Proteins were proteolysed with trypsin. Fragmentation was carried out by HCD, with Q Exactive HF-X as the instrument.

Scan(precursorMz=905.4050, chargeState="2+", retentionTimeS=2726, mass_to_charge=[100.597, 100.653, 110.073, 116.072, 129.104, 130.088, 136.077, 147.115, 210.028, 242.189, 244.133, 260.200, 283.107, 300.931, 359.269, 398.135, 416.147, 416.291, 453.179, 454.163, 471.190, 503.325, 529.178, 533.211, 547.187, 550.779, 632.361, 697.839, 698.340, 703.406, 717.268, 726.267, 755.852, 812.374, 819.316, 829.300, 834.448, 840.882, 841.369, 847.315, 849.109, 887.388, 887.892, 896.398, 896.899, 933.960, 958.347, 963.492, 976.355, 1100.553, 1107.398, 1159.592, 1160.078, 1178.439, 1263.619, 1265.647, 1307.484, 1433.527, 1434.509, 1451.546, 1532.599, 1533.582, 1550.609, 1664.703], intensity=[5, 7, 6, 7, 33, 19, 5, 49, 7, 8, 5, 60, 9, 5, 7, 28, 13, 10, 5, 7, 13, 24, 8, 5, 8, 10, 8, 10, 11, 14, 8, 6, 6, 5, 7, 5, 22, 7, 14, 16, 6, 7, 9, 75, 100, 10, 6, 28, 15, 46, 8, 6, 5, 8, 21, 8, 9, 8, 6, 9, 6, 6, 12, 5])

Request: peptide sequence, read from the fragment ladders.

The precursor at m/z 905.4050 with charge 2+ has a neutral mass of 1808.795 Da.

In the y series, reading runs from the C-terminus and begins at water plus a proton (19.018):
y1 147.115: +128.097 = K
y2 260.200: +113.085 = L/I
y3 359.269: +99.069 = V
y4 416.291: +57.022 = G
y5 503.325: +87.034 = S
y7 703.406: +200.081 = a gap (could be A + E, or C + P, in either order)
y8 834.448: +131.042 = M
y9 963.492: +129.044 = E
y10 1100.553: +137.061 = H
y11 1263.619: +163.066 = Y
From the final y ion to the full peptide (MH+): 546.18 = residues not identified by this step

The b-ion series, read from the N-terminus, with a start of 1.007 (one proton):
b(n) 416.147: +415.140 = residues not identified by this step
b(n) 547.187: +131.040 = M
b(n) 847.315: +300.128 = a gap (could be H + Y, or N + W, in either order)
b(n) 976.355: +129.040 = E
b(n) 1107.398: +131.043 = M
b(n) 1178.439: +71.041 = A
b(n) 1307.484: +129.045 = E
b(n) 1451.546: +144.062 = a gap (could be G + S, in either order)
b(n) 1550.609: +99.063 = V
Spacing between the final b ion and MH+ minus water: 241.18 = a gap (could be K + L/I, in either order)

Result: [415.140 Da]MYHEMAESGVLK, incomplete where a mass is shown. Read L as L or I.

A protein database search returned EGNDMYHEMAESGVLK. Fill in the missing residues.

The gap of 415.140 is EGND, calculated 415.134.
The whole peptide comes to 1808.771 Da, against 1808.795 measured.

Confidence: secure, 99%
Annotation:
ion	m/z
y1	147.115
y2	260.200
y3	359.269
y4	416.291
y5	503.325
y7	703.406
y8	834.448
y9	963.492
y10	1100.553
y10++	550.779
y11	1263.619
y12++	697.839
y14++	812.374
y15++	840.882
b4	416.147
b5	547.187
b7	847.315
b8	976.355
b9	1107.398
b10	1178.439
b11	1307.484
b13	1451.546
b13++	726.267
b14	1550.609
y1-H2O	129.104
y1-NH3	130.088
y2-H2O	242.189
b3-H2O	283.107
b4-H2O	398.135
b5-H2O	529.178
b7-H2O	829.300
b8-H2O	958.347
b13-H2O	1433.527
b13-NH3	1434.509
b13-H2O++	717.268
b14-H2O	1532.599
b14-NH3	1533.582
a7	819.316
parent-H2O++	896.398
int(SGV)	244.133
immonium H	110.073
immonium Y	136.077
y12++ isotope	698.340
parent-H2O++ isotope	896.899